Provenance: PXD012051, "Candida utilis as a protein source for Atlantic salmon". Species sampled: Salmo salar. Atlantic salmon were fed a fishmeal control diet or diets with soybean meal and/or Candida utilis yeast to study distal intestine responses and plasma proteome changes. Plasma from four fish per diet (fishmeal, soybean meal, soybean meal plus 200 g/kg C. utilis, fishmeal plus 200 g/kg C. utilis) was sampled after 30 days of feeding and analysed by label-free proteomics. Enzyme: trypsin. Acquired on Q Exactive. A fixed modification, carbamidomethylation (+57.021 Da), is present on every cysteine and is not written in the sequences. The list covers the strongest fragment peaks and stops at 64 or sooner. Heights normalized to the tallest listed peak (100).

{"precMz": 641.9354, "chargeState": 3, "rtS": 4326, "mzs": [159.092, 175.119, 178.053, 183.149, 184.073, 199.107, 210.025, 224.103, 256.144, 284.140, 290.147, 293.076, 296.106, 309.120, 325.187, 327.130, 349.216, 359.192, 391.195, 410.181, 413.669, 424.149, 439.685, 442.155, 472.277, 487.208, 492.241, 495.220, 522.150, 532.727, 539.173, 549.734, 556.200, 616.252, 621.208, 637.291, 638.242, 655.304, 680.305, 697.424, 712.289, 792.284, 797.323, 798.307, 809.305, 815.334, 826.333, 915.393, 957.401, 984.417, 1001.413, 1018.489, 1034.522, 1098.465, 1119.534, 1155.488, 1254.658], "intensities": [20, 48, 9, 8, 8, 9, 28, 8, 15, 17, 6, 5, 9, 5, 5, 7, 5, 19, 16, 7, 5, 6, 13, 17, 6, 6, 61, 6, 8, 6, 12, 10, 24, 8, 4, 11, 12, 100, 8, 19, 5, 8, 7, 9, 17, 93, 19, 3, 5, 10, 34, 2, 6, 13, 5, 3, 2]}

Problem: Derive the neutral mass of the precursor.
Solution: 1922.784 Da = 3 × (m/z − 1.00728).

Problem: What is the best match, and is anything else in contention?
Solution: {"NPDNDVNGPWCYTTDR": 0.99}

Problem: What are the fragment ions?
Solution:
175.119,y1
290.147,y2
391.195,y3
492.241,y4
655.304,y5
815.334,y6
1001.413,y7
1098.465,y8
549.734,y8(2+)
1155.488,y9
327.130,b3
556.200,b5
826.333,b8
637.291,y5-18
797.323,y6-18
798.307,y6-17
309.120,b3-18
424.149,b4-17
539.173,b5-17
638.242,b6-17
809.305,b8-17
256.144,internal PW-28
284.140,internal PW
442.155,internal PDND
159.092,imm W

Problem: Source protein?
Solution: Plasminogen (LOC106571394, A0A1S3MAB2), residues 530 to 545 (not unique: other genes encoding it, 1).